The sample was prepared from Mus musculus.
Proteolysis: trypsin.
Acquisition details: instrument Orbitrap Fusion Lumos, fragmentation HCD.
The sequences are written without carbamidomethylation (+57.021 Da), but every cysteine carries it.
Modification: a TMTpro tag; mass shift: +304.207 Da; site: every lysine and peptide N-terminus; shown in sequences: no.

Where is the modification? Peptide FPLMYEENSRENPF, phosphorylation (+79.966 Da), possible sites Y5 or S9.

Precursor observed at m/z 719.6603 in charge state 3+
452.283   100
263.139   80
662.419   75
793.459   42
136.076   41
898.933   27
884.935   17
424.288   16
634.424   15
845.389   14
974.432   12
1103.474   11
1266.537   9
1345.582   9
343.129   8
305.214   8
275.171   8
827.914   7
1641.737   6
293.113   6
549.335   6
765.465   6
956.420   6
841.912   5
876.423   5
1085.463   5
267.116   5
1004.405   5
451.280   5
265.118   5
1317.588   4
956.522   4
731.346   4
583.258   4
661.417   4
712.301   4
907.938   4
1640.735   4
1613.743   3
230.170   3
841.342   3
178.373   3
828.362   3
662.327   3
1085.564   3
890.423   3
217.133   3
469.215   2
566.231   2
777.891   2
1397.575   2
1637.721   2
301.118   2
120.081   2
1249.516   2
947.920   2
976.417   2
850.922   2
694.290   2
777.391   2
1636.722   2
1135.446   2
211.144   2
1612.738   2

A fit to b5 at 956.522 and b6 at 1085.564 is obtained with S9 and not with Y5. S9 carries the modification: FPLMYEENS(+79.97)RENPF.

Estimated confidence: high, 99%
Identified fragments: 120.081 = F immonium | 136.076 = Y immonium | 211.144 = internal PL | 263.139 = y2 | 265.118 = internal YE-28 | 293.113 = internal YE | 305.214 = whole tag | 424.288 = a1 | 452.283 = b1 | 549.335 = b2 | 634.424 = a3 | 662.327 = y5 | 662.419 = b3 | 731.346 = y6-98 | 765.465 = a4 | 777.391 = b10-98^2 | 777.891 = b10-98^2+i | 793.459 = b4 | 841.912 = b11-98^2 | 845.389 = y7-98 | 898.933 = b12-98^2 | 947.920 = b12^2 | 956.522 = b5 | 974.432 = y8-98 | 1085.564 = b6 | 1103.474 = y9-98 | 1266.537 = y10-98 | 1397.575 = y11-98